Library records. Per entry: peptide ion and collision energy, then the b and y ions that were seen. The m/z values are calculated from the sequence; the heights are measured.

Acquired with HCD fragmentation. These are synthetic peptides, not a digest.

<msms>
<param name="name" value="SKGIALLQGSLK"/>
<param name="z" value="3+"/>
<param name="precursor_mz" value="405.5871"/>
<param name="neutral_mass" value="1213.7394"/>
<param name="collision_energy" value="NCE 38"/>
<ions>
<peak productMz="147.113" relInt="100" annotation="y1"/>
<peak productMz="216.134" relInt="36" annotation="b2"/>
<peak productMz="260.197" relInt="46" annotation="y2"/>
<peak productMz="273.156" relInt="12" annotation="b3"/>
<peak productMz="347.229" relInt="28" annotation="y3"/>
<peak productMz="386.240" relInt="40" annotation="b4"/>
<peak productMz="404.250" relInt="94" annotation="y4"/>
<peak productMz="406.255" relInt="5" annotation="b8²⁺"/>
<peak productMz="457.277" relInt="80" annotation="b5"/>
<peak productMz="532.309" relInt="46" annotation="y5"/>
<peak productMz="570.361" relInt="52" annotation="b6"/>
<peak productMz="645.393" relInt="32" annotation="y6"/>
<peak productMz="683.445" relInt="2" annotation="b7"/>
<peak productMz="758.477" relInt="2" annotation="y7"/>
</ions>
</msms>

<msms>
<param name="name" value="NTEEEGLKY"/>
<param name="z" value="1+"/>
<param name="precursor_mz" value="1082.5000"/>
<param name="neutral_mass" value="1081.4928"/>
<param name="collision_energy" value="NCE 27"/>
<ions>
<peak productMz="216.098" relInt="23" annotation="b2"/>
<peak productMz="310.176" relInt="44" annotation="y2"/>
<peak productMz="345.140" relInt="11" annotation="b3"/>
<peak productMz="423.260" relInt="13" annotation="y3"/>
<peak productMz="474.183" relInt="34" annotation="b4"/>
<peak productMz="480.282" relInt="76" annotation="y4"/>
<peak productMz="603.226" relInt="26" annotation="b5"/>
<peak productMz="609.324" relInt="54" annotation="y5"/>
<peak productMz="660.247" relInt="100" annotation="b6"/>
<peak productMz="738.367" relInt="35" annotation="y6"/>
<peak productMz="773.331" relInt="88" annotation="b7"/>
<peak productMz="867.409" relInt="22" annotation="y7"/>
<peak productMz="901.426" relInt="29" annotation="b8"/>
<peak productMz="968.457" relInt="14" annotation="y8"/>
</ions>
</msms>

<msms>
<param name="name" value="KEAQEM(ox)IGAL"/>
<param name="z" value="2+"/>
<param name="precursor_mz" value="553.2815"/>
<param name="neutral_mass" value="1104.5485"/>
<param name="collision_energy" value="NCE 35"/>
<ions>
<peak productMz="132.102" relInt="100" annotation="y1"/>
<peak productMz="203.139" relInt="45" annotation="y2"/>
<peak productMz="258.145" relInt="5" annotation="b2"/>
<peak productMz="260.160" relInt="11" annotation="y3"/>
<peak productMz="293.645" relInt="7" annotation="b5²⁺"/>
<peak productMz="329.182" relInt="9" annotation="b3"/>
<peak productMz="367.163" relInt="71" annotation="b6²⁺"/>
<peak productMz="373.245" relInt="5" annotation="y4"/>
<peak productMz="452.216" relInt="11" annotation="b8²⁺"/>
<peak productMz="457.241" relInt="12" annotation="b4"/>
<peak productMz="586.283" relInt="40" annotation="b5"/>
<peak productMz="733.319" relInt="77" annotation="b6"/>
<peak productMz="846.403" relInt="17" annotation="b7"/>
<peak productMz="903.424" relInt="42" annotation="b8"/>
<peak productMz="974.461" relInt="23" annotation="b9"/>
</ions>
</msms>

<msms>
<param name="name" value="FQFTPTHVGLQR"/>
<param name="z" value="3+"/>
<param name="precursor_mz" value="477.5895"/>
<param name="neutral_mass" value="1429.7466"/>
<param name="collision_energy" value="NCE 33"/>
<ions>
<peak productMz="175.119" relInt="12" annotation="y1"/>
<peak productMz="276.134" relInt="42" annotation="b2"/>
<peak productMz="303.178" relInt="7" annotation="y2"/>
<peak productMz="355.209" relInt="55" annotation="y6²⁺"/>
<peak productMz="405.733" relInt="18" annotation="y7²⁺"/>
<peak productMz="416.262" relInt="4" annotation="y3"/>
<peak productMz="454.259" relInt="100" annotation="y8²⁺"/>
<peak productMz="473.283" relInt="73" annotation="y4"/>
<peak productMz="504.783" relInt="27" annotation="y9²⁺"/>
<peak productMz="524.250" relInt="1" annotation="b4"/>
<peak productMz="572.352" relInt="53" annotation="y5"/>
<peak productMz="578.317" relInt="11" annotation="y10²⁺"/>
<peak productMz="642.346" relInt="1" annotation="y11²⁺"/>
<peak productMz="709.410" relInt="26" annotation="y6"/>
<peak productMz="810.458" relInt="15" annotation="y7"/>
<peak productMz="907.511" relInt="44" annotation="y8"/>
<peak productMz="1008.559" relInt="3" annotation="y9"/>
</ions>
</msms>

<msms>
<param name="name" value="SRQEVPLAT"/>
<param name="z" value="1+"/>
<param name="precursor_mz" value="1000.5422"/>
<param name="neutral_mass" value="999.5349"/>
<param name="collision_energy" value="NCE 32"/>
<ions>
<peak productMz="191.103" relInt="2" annotation="y2"/>
<peak productMz="244.140" relInt="24" annotation="b2"/>
<peak productMz="372.199" relInt="10" annotation="b3"/>
<peak productMz="401.239" relInt="76" annotation="y4"/>
<peak productMz="500.308" relInt="5" annotation="y5"/>
<peak productMz="501.242" relInt="100" annotation="b4"/>
<peak productMz="600.310" relInt="76" annotation="b5"/>
<peak productMz="697.363" relInt="4" annotation="b6"/>
<peak productMz="810.447" relInt="16" annotation="b7"/>
<peak productMz="881.484" relInt="64" annotation="b8"/>
<peak productMz="913.510" relInt="4" annotation="y8"/>
</ions>
</msms>

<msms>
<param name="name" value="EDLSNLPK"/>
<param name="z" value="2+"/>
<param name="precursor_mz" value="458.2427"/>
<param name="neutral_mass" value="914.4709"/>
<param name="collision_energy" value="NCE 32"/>
<ions>
<peak productMz="147.113" relInt="29" annotation="y1"/>
<peak productMz="244.166" relInt="100" annotation="y2"/>
<peak productMz="245.077" relInt="11" annotation="b2"/>
<peak productMz="336.208" relInt="4" annotation="y6²⁺"/>
<peak productMz="357.250" relInt="13" annotation="y3"/>
<peak productMz="393.721" relInt="2" annotation="y7²⁺"/>
<peak productMz="471.293" relInt="14" annotation="y4"/>
<peak productMz="558.325" relInt="61" annotation="y5"/>
<peak productMz="671.409" relInt="17" annotation="y6"/>
<peak productMz="786.436" relInt="6" annotation="y7"/>
</ions>
</msms>

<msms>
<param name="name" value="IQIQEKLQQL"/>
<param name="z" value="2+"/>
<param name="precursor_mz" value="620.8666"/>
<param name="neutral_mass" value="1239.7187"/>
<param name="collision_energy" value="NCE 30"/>
<ions>
<peak productMz="132.102" relInt="1" annotation="y1"/>
<peak productMz="242.150" relInt="100" annotation="b2"/>
<peak productMz="260.160" relInt="10" annotation="y2"/>
<peak productMz="355.234" relInt="9" annotation="b3"/>
<peak productMz="388.219" relInt="2" annotation="y3"/>
<peak productMz="483.293" relInt="2" annotation="b4"/>
<peak productMz="491.290" relInt="2" annotation="b8²⁺"/>
<peak productMz="500.295" relInt="4" annotation="y8²⁺"/>
<peak productMz="501.303" relInt="1" annotation="y4"/>
<peak productMz="555.319" relInt="13" annotation="b9²⁺"/>
<peak productMz="564.325" relInt="2" annotation="y9²⁺"/>
<peak productMz="629.398" relInt="8" annotation="y5"/>
<peak productMz="740.430" relInt="12" annotation="b6"/>
<peak productMz="758.441" relInt="12" annotation="y6"/>
<peak productMz="853.514" relInt="5" annotation="b7"/>
<peak productMz="886.499" relInt="17" annotation="y7"/>
<peak productMz="981.573" relInt="10" annotation="b8"/>
<peak productMz="999.583" relInt="43" annotation="y8"/>
<peak productMz="1109.631" relInt="1" annotation="b9"/>
<peak productMz="1127.642" relInt="2" annotation="y9"/>
</ions>
</msms>

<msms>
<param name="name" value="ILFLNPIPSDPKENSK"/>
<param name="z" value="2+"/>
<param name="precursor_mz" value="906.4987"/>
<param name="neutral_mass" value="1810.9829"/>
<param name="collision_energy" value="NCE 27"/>
<ions>
<peak productMz="147.113" relInt="2" annotation="y1"/>
<peak productMz="227.175" relInt="23" annotation="b2"/>
<peak productMz="234.145" relInt="2" annotation="y2"/>
<peak productMz="348.188" relInt="3" annotation="y3"/>
<peak productMz="374.244" relInt="44" annotation="b3"/>
<peak productMz="477.230" relInt="4" annotation="y4"/>
<peak productMz="487.328" relInt="10" annotation="b4"/>
<peak productMz="501.249" relInt="4" annotation="y9²⁺"/>
<peak productMz="601.371" relInt="21" annotation="b5"/>
<peak productMz="606.317" relInt="7" annotation="y11²⁺"/>
<peak productMz="663.338" relInt="9" annotation="y12²⁺"/>
<peak productMz="698.424" relInt="9" annotation="b6"/>
<peak productMz="702.378" relInt="60" annotation="y6"/>
<peak productMz="719.880" relInt="7" annotation="y13²⁺"/>
<peak productMz="793.415" relInt="11" annotation="y14²⁺"/>
<peak productMz="811.508" relInt="10" annotation="b7"/>
<peak productMz="817.405" relInt="3" annotation="y7"/>
<peak productMz="849.957" relInt="3" annotation="y15²⁺"/>
<peak productMz="904.437" relInt="3" annotation="y8"/>
<peak productMz="1001.490" relInt="95" annotation="y9"/>
<peak productMz="1110.619" relInt="5" annotation="b10"/>
<peak productMz="1114.574" relInt="7" annotation="y10"/>
<peak productMz="1211.627" relInt="100" annotation="y11"/>
<peak productMz="1325.670" relInt="29" annotation="y12"/>
<peak productMz="1438.754" relInt="5" annotation="y13"/>
<peak productMz="1464.810" relInt="2" annotation="b13"/>
<peak productMz="1585.822" relInt="3" annotation="y14"/>
</ions>
</msms>

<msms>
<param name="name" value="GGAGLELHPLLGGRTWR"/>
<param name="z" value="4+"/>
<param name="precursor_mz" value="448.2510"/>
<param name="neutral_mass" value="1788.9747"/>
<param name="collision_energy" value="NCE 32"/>
<ions>
<peak productMz="115.050" relInt="6" annotation="b2"/>
<peak productMz="175.119" relInt="3" annotation="y1"/>
<peak productMz="186.087" relInt="4" annotation="b3"/>
<peak productMz="243.109" relInt="1" annotation="b4"/>
<peak productMz="352.542" relInt="3" annotation="y9³⁺"/>
<peak productMz="366.699" relInt="1" annotation="y6²⁺"/>
<peak productMz="398.228" relInt="11" annotation="y10³⁺"/>
<peak productMz="423.241" relInt="4" annotation="y7²⁺"/>
<peak productMz="435.923" relInt="3" annotation="y11³⁺"/>
<peak productMz="473.261" relInt="9" annotation="b10²⁺"/>
<peak productMz="478.937" relInt="5" annotation="y12³⁺"/>
<peak productMz="479.783" relInt="5" annotation="y8²⁺"/>
<peak productMz="516.632" relInt="6" annotation="y13³⁺"/>
<peak productMz="528.309" relInt="100" annotation="y9²⁺"/>
<peak productMz="535.639" relInt="20" annotation="y14³⁺"/>
<peak productMz="559.318" relInt="2" annotation="y15³⁺"/>
<peak productMz="596.839" relInt="33" annotation="y10²⁺"/>
<peak productMz="653.381" relInt="15" annotation="y11²⁺"/>
<peak productMz="717.902" relInt="17" annotation="y12²⁺"/>
<peak productMz="1055.611" relInt="2" annotation="y9"/>
</ions>
</msms>

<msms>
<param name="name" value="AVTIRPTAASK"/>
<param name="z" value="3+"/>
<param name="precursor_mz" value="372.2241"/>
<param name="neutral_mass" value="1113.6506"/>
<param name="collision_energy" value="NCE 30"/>
<ions>
<peak productMz="147.113" relInt="39" annotation="y1"/>
<peak productMz="171.113" relInt="26" annotation="b2"/>
<peak productMz="234.145" relInt="25" annotation="y2"/>
<peak productMz="305.182" relInt="9" annotation="y3"/>
<peak productMz="365.714" relInt="4" annotation="y7²⁺"/>
<peak productMz="376.219" relInt="4" annotation="y4"/>
<peak productMz="422.256" relInt="13" annotation="y8²⁺"/>
<peak productMz="472.780" relInt="100" annotation="y9²⁺"/>
<peak productMz="522.314" relInt="8" annotation="y10²⁺"/>
<peak productMz="574.320" relInt="8" annotation="y6"/>
<peak productMz="730.421" relInt="4" annotation="y7"/>
<peak productMz="810.483" relInt="2" annotation="b8"/>
</ions>
</msms>

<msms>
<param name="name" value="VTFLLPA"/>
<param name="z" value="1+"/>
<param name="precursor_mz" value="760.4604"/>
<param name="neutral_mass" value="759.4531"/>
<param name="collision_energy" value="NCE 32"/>
<ions>
<peak productMz="187.108" relInt="85" annotation="y2"/>
<peak productMz="201.123" relInt="22" annotation="b2"/>
<peak productMz="300.192" relInt="24" annotation="y3"/>
<peak productMz="348.192" relInt="85" annotation="b3"/>
<peak productMz="461.276" relInt="100" annotation="b4"/>
<peak productMz="574.360" relInt="20" annotation="b5"/>
</ions>
</msms>

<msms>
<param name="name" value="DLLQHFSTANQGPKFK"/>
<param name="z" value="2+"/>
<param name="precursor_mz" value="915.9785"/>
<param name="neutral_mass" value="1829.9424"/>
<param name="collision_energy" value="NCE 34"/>
<ions>
<peak productMz="147.113" relInt="15" annotation="y1"/>
<peak productMz="229.118" relInt="100" annotation="b2"/>
<peak productMz="294.181" relInt="29" annotation="y2"/>
<peak productMz="342.202" relInt="42" annotation="b3"/>
<peak productMz="422.276" relInt="5" annotation="y3"/>
<peak productMz="470.261" relInt="12" annotation="b4"/>
<peak productMz="519.329" relInt="38" annotation="y4"/>
<peak productMz="576.350" relInt="46" annotation="y5"/>
<peak productMz="607.320" relInt="38" annotation="b5"/>
<peak productMz="681.352" relInt="24" annotation="y12²⁺"/>
<peak productMz="704.409" relInt="8" annotation="y6"/>
<peak productMz="745.381" relInt="7" annotation="y13²⁺"/>
<peak productMz="754.388" relInt="25" annotation="b6"/>
<peak productMz="801.923" relInt="6" annotation="y14²⁺"/>
<peak productMz="818.452" relInt="18" annotation="y7"/>
<peak productMz="841.420" relInt="7" annotation="b7"/>
<peak productMz="858.465" relInt="4" annotation="y15²⁺"/>
<peak productMz="889.489" relInt="15" annotation="y8"/>
<peak productMz="942.468" relInt="5" annotation="b8"/>
<peak productMz="990.537" relInt="16" annotation="y9"/>
<peak productMz="1013.505" relInt="5" annotation="b9"/>
<peak productMz="1077.569" relInt="55" annotation="y10"/>
<peak productMz="1127.548" relInt="4" annotation="b10"/>
<peak productMz="1224.637" relInt="46" annotation="y11"/>
<peak productMz="1255.607" relInt="3" annotation="b11"/>
<peak productMz="1312.628" relInt="4" annotation="b12"/>
<peak productMz="1361.696" relInt="24" annotation="y12"/>
</ions>
</msms>

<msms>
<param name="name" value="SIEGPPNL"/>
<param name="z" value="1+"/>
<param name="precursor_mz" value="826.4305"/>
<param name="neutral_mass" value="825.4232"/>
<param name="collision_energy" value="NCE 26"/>
<ions>
<peak productMz="201.123" relInt="2" annotation="b2"/>
<peak productMz="343.198" relInt="8" annotation="y3"/>
<peak productMz="387.187" relInt="3" annotation="b4"/>
<peak productMz="440.250" relInt="100" annotation="y4"/>
<peak productMz="484.240" relInt="5" annotation="b5"/>
<peak productMz="497.272" relInt="48" annotation="y5"/>
<peak productMz="581.293" relInt="3" annotation="b6"/>
<peak productMz="626.314" relInt="20" annotation="y6"/>
<peak productMz="695.336" relInt="8" annotation="b7"/>
</ions>
</msms>